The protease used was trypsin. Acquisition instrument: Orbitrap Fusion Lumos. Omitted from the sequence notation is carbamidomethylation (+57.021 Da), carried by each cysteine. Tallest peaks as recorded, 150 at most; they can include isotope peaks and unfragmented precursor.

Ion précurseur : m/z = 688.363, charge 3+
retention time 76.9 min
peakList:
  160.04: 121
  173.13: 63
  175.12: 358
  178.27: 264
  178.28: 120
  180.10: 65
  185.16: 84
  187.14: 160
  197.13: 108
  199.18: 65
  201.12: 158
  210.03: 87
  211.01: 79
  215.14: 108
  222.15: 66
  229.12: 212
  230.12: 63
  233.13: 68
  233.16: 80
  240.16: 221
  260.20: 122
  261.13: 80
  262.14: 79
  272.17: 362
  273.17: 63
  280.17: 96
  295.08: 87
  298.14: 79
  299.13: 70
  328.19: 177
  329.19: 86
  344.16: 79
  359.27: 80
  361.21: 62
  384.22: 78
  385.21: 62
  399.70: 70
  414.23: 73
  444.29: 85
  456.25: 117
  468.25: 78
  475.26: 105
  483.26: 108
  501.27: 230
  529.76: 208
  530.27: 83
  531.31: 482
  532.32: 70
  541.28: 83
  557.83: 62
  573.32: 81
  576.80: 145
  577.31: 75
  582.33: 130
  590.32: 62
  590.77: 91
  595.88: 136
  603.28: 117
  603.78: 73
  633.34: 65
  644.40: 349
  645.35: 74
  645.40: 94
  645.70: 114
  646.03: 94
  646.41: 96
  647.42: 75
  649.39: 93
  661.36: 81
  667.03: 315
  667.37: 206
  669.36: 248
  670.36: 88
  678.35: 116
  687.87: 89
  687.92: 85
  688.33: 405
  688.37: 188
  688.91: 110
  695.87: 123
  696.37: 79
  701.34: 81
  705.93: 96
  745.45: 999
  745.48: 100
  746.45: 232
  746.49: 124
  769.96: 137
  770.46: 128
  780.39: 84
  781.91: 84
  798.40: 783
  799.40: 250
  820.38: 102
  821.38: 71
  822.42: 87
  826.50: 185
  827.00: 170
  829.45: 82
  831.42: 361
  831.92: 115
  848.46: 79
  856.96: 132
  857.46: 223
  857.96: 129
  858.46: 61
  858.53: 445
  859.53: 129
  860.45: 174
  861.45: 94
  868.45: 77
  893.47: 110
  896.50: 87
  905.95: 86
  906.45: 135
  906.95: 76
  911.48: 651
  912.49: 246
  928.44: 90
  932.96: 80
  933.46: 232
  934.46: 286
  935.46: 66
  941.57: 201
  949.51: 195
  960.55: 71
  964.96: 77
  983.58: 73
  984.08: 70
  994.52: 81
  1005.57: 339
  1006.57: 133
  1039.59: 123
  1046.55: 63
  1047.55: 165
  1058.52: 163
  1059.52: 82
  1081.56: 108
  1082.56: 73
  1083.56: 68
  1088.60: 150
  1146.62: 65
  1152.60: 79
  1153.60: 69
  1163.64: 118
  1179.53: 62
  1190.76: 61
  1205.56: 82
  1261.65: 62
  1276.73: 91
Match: KGDLSPAELM(+15.99)M(+15.99)LTIGDVIK - 99%
Modified residues: oxidation on M10 and oxidation on M11; Formula: C89H155N21O30S2; Backbone bonds with an ion: 12 of 18; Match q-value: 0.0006; Neutral mass: 2062.067 Da
What each peak is: 745.45 y7, 798.40 b8, 911.48 b9, 531.31 y5, 858.53 y8, 644.40 y6, 1005.57 y9, 667.03 precursor-CH4SO+++, 799.40 b8 iso1, 669.36 b7, 912.49 b9 iso1, 746.45 y7 iso1, 501.27 b5, 529.76 b10++, 667.37 precursor-CH4SO+++ iso1, 941.57 y9-CH4SO, 328.19 int DVI, 1058.52 b10, 1088.60 y10-CH4SO, 576.80 y10++, 1006.57 y9 iso1, 859.53 y8 iso1, 260.20 y2, 456.25 b9++, 603.28 b11++, 893.47 b9-H2O, 483.26 b5-H2O, 475.26 int M(+15.99)LTI, 645.40 y6 iso1, 670.36 b7 iso1, 329.19 int DVI iso1, 781.91 y14++, 780.39 b8-H2O, 530.27 b10++ iso1, 1059.52 b10 iso1, 1205.56 b11, 994.52 b10-CH4SO, 701.34 b13-H2O++, 359.27 y3, 298.14 int PAE, 1152.60 y10, 577.31 y10++ iso1, 603.78 b11++ iso1, 414.23 b4, 532.32 y5 iso1, 399.70 b8++, 1153.60 y10 iso1, 633.34 y11++, 385.21 int IGDV